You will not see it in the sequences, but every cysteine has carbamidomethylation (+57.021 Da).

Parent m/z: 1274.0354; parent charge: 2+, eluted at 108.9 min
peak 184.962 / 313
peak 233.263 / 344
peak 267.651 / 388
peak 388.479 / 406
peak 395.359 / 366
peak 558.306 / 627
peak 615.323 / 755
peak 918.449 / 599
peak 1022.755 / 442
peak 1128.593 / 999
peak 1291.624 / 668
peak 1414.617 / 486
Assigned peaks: y(4) (558.306) | y(5) (615.323) | y(8) (918.449) | y(10) (1128.593)
Interpretation: MTEEFDEDSGDYPLTMAGPQWK
Confidence: low

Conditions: Sample from Homo sapiens. Conditions of this sample: material: retinal pigment epithelium, organelle-enriched fraction; clinical group: early AMD (Minnesota Grading System stage 2). Proteins were proteolysed with trypsin. For these measurements the instrument was Orbitrap Fusion Lumos.